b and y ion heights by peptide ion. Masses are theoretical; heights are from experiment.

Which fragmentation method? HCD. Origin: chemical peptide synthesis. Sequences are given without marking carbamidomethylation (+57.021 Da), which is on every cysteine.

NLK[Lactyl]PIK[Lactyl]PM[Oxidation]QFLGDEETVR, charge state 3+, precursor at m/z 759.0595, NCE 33
175.119 : 23 y1
228.134 : 13 b2
274.187 : 5 y2
375.235 : 12 y3
419.755 : 2 b6^2
428.250 : 99 b3
504.278 : 12 y4
525.303 : 8 b4
633.320 : 33 y5
638.387 : 9 b5
719.338 : 26 y12^2
748.347 : 15 y6
805.369 : 100 y7
819.396 : 3 y13^2
838.503 : 19 b6
918.453 : 68 y8
924.464 : 4 y15^2
1065.521 : 45 y9
1193.580 : 25 y10
1340.615 : 3 y11
1437.668 : 26 y12

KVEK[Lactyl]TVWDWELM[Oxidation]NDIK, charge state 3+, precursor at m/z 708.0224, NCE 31
147.113 : 99 y1
228.171 : 15 b2
260.197 : 35 y2
279.168 : 1 b4^2
318.655 : 1 y5^2
329.692 : 15 b5^2
357.213 : 57 b3
375.197 : 19 y6^2
375.224 : 26 y3
439.718 : 6 y7^2
472.266 : 27 b7^2
489.267 : 35 y4
529.779 : 7 b8^2
532.758 : 16 y8^2
557.329 : 27 b4
622.819 : 5 b9^2
636.302 : 40 y5
658.377 : 38 b5
687.340 : 4 b10^2
749.386 : 100 y6
757.445 : 95 b6
783.369 : 4 y12^2
874.422 : 10 b13^2
878.429 : 90 y7
943.525 : 10 b7
988.477 : 1 b15^2
1058.552 : 60 b8
1064.508 : 53 y8
1179.535 : 6 y9
1244.631 : 14 b9
1373.674 : 9 b10

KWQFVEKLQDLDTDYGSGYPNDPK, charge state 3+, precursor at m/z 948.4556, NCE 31
147.113 : 15 y1
158.094 : 1 b2^2
237.121 : 5 y4^2
244.166 : 89 y2
359.193 : 15 y3
443.240 : 10 b3
570.288 : 100 y5
733.352 : 5 y6
790.373 : 17 y7
816.425 : 1 b13^2
877.405 : 12 y8
934.427 : 38 y9
1097.490 : 22 y10
1212.517 : 14 y11
1313.564 : 15 y12
1428.591 : 18 y13
1541.675 : 3 y14
1656.702 : 14 y15

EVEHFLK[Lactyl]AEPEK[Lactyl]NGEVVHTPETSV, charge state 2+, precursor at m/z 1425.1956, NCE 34
495.220 : 75 b4
532.261 : 40 y5
633.309 : 49 y6
642.288 : 100 b5
755.372 : 53 b6
955.488 : 55 b7
1155.568 : 48 b9